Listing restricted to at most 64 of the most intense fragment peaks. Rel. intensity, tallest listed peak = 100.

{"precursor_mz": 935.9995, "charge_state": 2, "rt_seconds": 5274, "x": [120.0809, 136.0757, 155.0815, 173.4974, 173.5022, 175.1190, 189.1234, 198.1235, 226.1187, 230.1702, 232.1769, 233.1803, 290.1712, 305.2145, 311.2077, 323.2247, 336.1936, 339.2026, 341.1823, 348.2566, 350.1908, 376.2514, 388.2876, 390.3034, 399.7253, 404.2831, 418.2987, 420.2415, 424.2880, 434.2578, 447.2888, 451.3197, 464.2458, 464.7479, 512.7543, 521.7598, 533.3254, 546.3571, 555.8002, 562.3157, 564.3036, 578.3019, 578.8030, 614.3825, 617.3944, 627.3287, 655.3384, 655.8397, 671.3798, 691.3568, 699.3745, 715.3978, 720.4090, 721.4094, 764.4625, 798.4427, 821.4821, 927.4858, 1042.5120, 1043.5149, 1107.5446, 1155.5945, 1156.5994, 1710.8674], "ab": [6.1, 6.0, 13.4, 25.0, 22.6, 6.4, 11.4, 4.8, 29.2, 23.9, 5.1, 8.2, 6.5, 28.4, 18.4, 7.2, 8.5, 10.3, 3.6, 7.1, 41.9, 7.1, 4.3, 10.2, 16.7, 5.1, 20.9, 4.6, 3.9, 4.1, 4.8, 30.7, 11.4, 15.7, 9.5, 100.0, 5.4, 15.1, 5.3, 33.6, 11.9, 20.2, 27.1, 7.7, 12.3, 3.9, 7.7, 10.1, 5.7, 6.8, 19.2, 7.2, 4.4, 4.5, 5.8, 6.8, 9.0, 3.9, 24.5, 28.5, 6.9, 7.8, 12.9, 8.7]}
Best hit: (tmtpro)-LQAFGFC(cam)EYK(tmtpro)
Conf.: very high
Mods: a TMTpro tag on the N-terminus, carbamidomethylation on C7 and a TMTpro tag on K10 | Precursor mass error: -5.3 ppm | Intensity explained: 19% | Residues whose order the peaks leave open: F6-E8
Annotation: 451.3197 is y1 +K(tmtpro), 614.3825 is y2 +Y, 1107.5446 is y6, 418.2987 is b1 +(tmtpro)-L, 546.3571 is b2 +Q, 617.3944 is b3 +A, 764.4625 is b4 +F, 821.4821 is b5 +G, 390.3034 is a1, 927.4858 is parent-NH3^2, 120.0809 is immonium F, 136.0757 is immonium Y, 305.2145 is whole tag

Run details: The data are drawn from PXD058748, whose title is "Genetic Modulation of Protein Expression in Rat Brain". Derived from Rattus norvegicus. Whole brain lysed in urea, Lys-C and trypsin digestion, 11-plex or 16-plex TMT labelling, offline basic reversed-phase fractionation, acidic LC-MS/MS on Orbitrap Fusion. Sample details: material: whole brain. Enzymatic digestion was performed using trypsin. MS instrument: Orbitrap Fusion | fragmentation: HCD.